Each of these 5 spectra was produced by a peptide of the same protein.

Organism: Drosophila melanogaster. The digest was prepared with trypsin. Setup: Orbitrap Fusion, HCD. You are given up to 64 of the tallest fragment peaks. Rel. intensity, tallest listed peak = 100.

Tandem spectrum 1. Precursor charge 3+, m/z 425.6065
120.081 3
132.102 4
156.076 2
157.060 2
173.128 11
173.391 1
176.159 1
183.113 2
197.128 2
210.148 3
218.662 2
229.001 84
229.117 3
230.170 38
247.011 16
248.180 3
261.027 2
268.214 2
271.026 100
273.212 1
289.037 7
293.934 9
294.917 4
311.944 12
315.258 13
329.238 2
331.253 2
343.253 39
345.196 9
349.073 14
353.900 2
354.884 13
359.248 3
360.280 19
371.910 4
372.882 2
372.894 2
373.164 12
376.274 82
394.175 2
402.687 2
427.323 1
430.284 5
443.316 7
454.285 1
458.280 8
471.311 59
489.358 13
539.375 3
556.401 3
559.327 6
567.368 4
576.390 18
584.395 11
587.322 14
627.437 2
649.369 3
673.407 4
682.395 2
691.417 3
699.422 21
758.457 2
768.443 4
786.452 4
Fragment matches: int(LD) at 229.117 | intact tag at 230.170 | a1 at 315.258 | b1 at 343.253 | y1-NH3 at 359.248 | y1 at 376.274 | a2 at 443.316 | b2-NH3 at 454.285 | b2 at 471.311 | y2 at 489.358 | a3 at 556.401 | b3-NH3 at 567.368 | y3 at 576.390 | b3 at 584.395 | y4-H2O at 673.407 | b4-NH3 at 682.395 | y4 at 691.417 | b4 at 699.422 | a5 at 758.457 | b5-H2O at 768.443 | b5 at 786.452
Interpretation: [TMT6plex]-IQLDSLK[TMT6plex] - very high, 99%

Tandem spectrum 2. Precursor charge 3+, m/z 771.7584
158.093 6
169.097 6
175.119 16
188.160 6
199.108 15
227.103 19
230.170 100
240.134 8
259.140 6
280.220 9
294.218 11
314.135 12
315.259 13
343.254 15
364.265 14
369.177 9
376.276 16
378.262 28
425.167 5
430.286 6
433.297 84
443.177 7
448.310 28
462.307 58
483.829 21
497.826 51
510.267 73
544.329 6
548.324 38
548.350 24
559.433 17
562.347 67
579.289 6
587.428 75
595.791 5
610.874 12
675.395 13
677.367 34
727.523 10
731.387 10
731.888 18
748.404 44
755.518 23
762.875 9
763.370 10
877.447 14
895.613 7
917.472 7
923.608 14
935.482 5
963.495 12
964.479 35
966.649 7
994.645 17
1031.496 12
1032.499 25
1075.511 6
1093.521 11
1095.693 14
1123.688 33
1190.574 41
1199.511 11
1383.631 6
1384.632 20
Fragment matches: int(PA) at 169.097 | int(EP-CO) at 199.108 | int(EP) at 227.103 | intact tag at 230.170 | int(APA) at 240.134 | b1²⁺ at 294.218 | int(PES) at 314.135 | int(PAAE) at 369.177 | y1 at 376.276 | b3²⁺ at 378.262 | y2 at 433.297 | int(EPES) at 443.177 | b5²⁺ at 462.307 | b6²⁺ at 497.826 | y3 at 548.324 | a1 at 559.433 | b7²⁺ at 562.347 | b1 at 587.428 | y9²⁺ at 595.791 | b8²⁺ at 610.874 | b9²⁺ at 675.395 | y4 at 677.367 | a3 at 727.523 | y5 at 748.404 | b3 at 755.518 | y6 at 877.447 | a5 at 895.613 | b5 at 923.608 | y7 at 964.479 | a6 at 966.649 | b6 at 994.645 | y8-H2O at 1075.511 | y8 at 1093.521 | a7 at 1095.693 | b7 at 1123.688 | y9 at 1190.574
Interpretation: [TMT6plex]-K[TMT6plex]PAPAAEPESEAEDGK[TMT6plex] - very high, 99%

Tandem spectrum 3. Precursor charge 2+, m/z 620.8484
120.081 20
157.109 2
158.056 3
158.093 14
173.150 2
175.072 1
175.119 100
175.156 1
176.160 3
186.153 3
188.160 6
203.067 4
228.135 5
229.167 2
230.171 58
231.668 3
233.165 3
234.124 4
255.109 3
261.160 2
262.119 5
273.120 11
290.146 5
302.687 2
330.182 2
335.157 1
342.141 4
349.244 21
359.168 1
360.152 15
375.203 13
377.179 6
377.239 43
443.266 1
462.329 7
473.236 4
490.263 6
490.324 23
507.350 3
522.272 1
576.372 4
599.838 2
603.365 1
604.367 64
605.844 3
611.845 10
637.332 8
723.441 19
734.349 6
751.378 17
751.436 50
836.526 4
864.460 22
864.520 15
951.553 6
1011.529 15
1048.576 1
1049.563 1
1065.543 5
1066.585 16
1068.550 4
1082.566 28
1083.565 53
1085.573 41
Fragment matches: immonium F at 120.081 | y1-H2O at 157.109 | y1-NH3 at 158.093 | int(SD-CO) at 175.072 | y1 at 175.119 | int(SD) at 203.067 | int(IN) at 228.135 | intact tag at 230.171 | int(FL-CO) at 233.165 | int(NF-CO) at 234.124 | int(FL) at 261.160 | int(NF) at 262.119 | y2-NH3 at 273.120 | y2 at 290.146 | a1 at 349.244 | y3-H2O at 359.168 | y3-NH3 at 360.152 | int(INF) at 375.203 | y3 at 377.179 | b1 at 377.239 | a2 at 462.329 | y4-NH3 at 473.236 | y4 at 490.263 | b2 at 490.324 | a3 at 576.372 | b3 at 604.367 | prec-H2O²⁺ at 611.845 | y5 at 637.332 | a4 at 723.441 | y6-NH3 at 734.349 | y6 at 751.378 | b4 at 751.436 | a5 at 836.526 | y7 at 864.460 | b5 at 864.520 | b6 at 951.553 | b7-H2O at 1048.576 | b7 at 1066.585
Interpretation: [TMT6plex]-FINFLSDR - very high, 99%

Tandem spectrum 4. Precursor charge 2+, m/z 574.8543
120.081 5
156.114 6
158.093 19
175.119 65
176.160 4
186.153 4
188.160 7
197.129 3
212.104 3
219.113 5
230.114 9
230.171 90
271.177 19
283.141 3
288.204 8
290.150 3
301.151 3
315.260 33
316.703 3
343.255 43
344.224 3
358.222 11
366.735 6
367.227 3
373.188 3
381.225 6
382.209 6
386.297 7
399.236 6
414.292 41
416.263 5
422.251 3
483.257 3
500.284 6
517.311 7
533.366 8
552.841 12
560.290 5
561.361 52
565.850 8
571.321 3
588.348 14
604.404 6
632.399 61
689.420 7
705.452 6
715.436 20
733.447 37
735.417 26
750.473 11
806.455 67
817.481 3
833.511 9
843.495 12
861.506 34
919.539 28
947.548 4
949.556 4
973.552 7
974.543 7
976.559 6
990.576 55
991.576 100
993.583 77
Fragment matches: immonium F at 120.081 | y1-NH3 at 158.093 | y1 at 175.119 | int(TQ-H2O) at 212.104 | int(AF) at 219.113 | int(TQ) at 230.114 | intact tag at 230.171 | y2-NH3 at 271.177 | int(ATQ-H2O) at 283.141 | y2 at 288.204 | int(AFA) at 290.150 | int(ATQ) at 301.151 | a1 at 315.260 | b1 at 343.255 | a2 at 386.297 | y3-NH3 at 399.236 | b2 at 414.292 | y3 at 416.263 | y4-NH3 at 500.284 | y4 at 517.311 | a3 at 533.366 | b3 at 561.361 | prec-H2O²⁺ at 565.850 | y5-NH3 at 571.321 | y5 at 588.348 | a4 at 604.404 | b4 at 632.399 | a5 at 705.452 | b5-H2O at 715.436 | b5 at 733.447 | y6 at 735.417 | y7 at 806.455 | a6 at 833.511 | b6-H2O at 843.495 | b6 at 861.506
Interpretation: [TMT6plex]-LAFATQLR - very high, 99%

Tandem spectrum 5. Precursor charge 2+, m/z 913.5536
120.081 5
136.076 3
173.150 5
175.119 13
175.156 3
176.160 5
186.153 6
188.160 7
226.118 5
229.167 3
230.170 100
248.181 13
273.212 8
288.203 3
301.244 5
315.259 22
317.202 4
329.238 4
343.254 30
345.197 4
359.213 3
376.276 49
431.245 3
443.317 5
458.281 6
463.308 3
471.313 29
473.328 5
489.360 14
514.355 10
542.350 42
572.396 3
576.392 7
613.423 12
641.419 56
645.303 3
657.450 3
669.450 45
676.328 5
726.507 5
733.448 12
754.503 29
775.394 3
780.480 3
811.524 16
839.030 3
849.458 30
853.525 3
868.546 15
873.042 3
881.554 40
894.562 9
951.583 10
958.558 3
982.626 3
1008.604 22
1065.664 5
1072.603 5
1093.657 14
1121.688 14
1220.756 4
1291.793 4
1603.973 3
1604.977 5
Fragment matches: int(PQ) at 226.118 | intact tag at 230.170 | a1 at 315.259 | b1 at 343.254 | y1 at 376.276 | a2 at 443.317 | b2 at 471.313 | y2 at 489.360 | a3 at 514.355 | b3 at 542.350 | y3-CH4SO at 572.396 | a4 at 613.423 | b4 at 641.419 | y4-CH4SO at 669.450 | a5 at 726.507 | y4 at 733.448 | b5 at 754.503 | b6 at 811.524 | b7 at 868.546 | prec-CH4SO²⁺ at 881.554 | y6-CH4SO at 894.562 | y7-CH4SO at 951.583 | y6 at 958.558 | y8-CH4SO at 1008.604 | a9 at 1065.664 | y8 at 1072.603 | b9 at 1093.657 | y9-CH4SO at 1121.688 | y10-CH4SO at 1220.756 | y11-CH4SO at 1291.793
Interpretation: [TMT6plex]-LQAVIGGPQPM[Oxidation]IK[TMT6plex] - very high, 99%

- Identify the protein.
  Stretchin-Mlck, isoform R (Strn-Mlck, A1ZA73).